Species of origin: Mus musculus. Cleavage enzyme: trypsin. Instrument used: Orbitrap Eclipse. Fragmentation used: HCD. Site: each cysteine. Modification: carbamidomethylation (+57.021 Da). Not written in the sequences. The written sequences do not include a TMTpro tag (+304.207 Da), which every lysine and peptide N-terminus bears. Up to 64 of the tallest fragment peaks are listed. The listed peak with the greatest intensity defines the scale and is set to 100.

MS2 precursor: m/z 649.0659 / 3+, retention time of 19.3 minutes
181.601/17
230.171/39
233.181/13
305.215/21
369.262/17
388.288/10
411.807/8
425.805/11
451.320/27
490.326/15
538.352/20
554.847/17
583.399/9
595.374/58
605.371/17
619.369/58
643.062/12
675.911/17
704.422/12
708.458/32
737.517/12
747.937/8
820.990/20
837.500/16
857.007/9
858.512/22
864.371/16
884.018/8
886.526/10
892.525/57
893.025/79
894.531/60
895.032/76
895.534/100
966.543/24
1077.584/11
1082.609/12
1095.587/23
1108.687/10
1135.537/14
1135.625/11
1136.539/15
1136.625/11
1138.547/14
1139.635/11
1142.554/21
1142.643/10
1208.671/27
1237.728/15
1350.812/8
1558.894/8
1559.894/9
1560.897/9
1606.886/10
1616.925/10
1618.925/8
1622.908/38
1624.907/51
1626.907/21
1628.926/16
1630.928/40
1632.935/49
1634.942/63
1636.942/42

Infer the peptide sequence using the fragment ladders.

Neutral mass 1944.176 Da (precursor m/z 649.0659, 3+).

y series | from C-terminus | start H2O + H+ (19.018):
y1 451.320: +432.302 = K(+304.21)
y3 595.374: +144.054 = tentatively G + S, order unknown
y4 708.458: +113.084 = L/I
y5 837.500: +129.042 = E
y6 966.543: +129.043 = E
y7 1095.587: +129.044 = E
y8 1208.671: +113.084 = L/I
From: last y ion; to: whole peptide (MH+); difference: 736.51 = K(+304.21) with the terminal +304.21

From a start of one proton (1.007), the b ions read from the N-terminal end:
b1 737.517: +736.510 = K(+304.21) with the terminal +304.21
b(n) 1108.687: +371.170 = a stretch of undetermined residues
b(n) 1237.728: +129.041 = E
b(n) 1350.812: +113.084 = L/I
The gap from the last b ion to the whole peptide (MH+, less water) is 576.36, which corresponds to a stretch of undetermined residues

Together the steps give KLEEEL[gap 144.054]K, with each open stretch written as its mass. L stands for leucine or isoleucine, which have the same mass.

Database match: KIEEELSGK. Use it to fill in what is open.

Gap 144.054 -> SG (144.053)
The peptide's calculated mass is 1944.171 Da.

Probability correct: 90%
Also possible: KIEEELGSK, 10%
Annotation, taking the likeliest candidate:
- whole tag, 305.215
- b1++, 369.262
- b2++, 425.805
- y1, 451.320
- b3++, 490.326
- b4++, 554.847
- y3, 595.374
- b5++, 619.369
- precursor-H2O+++, 643.062
- b6++, 675.911
- y4, 708.458
- b1, 737.517
- b8++, 747.937
- y5, 837.500
- y6, 966.543
- y7-H2O, 1077.584
- y7, 1095.587
- b4, 1108.687
- y8, 1208.671
- b5, 1237.728
- b6, 1350.812